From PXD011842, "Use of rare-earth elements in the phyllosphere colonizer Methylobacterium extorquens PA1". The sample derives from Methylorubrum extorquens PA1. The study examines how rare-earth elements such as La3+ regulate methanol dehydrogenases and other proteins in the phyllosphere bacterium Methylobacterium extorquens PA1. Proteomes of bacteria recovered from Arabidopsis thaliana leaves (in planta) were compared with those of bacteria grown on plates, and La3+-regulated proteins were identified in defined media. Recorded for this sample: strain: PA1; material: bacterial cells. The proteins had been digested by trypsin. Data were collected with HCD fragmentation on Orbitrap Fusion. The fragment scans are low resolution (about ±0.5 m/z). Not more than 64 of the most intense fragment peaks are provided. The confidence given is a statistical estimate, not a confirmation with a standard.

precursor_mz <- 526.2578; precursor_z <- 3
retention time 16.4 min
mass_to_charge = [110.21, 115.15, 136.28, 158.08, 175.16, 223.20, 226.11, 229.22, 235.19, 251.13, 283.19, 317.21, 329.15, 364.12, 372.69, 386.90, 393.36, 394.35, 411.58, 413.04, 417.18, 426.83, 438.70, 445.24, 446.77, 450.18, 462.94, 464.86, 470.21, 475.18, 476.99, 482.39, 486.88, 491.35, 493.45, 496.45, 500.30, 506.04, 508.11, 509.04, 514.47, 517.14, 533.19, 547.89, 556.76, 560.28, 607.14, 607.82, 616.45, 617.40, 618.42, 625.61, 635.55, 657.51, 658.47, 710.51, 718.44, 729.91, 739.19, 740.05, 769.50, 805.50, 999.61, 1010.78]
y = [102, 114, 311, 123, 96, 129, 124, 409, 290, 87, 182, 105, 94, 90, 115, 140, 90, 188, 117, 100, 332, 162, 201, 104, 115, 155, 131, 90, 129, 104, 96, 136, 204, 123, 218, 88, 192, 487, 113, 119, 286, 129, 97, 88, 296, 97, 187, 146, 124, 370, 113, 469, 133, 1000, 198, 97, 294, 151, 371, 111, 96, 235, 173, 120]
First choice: (+43.01)-NAVHIGHSTGGGEAAR (very likely)
Formula: C63H101N25O23
Precursor error: +0.9 ppm
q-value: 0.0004
Interpreted peaks: immonium H = 110.21 | b1 = 158.08 | y1 = 175.16 | b2 = 229.22 | y3 = 317.21 | b7²⁺ = 386.90 | y11²⁺ or b10-H2O²⁺ = 500.30 | y6 = 560.28 | y7 = 617.40 | y13²⁺ = 625.61 | b6 = 635.55 | b14-H2O²⁺ = 657.51 | y15²⁺ = 710.51 | y8 = 718.44 | y9 = 805.50 | y11 or b10-H2O = 999.61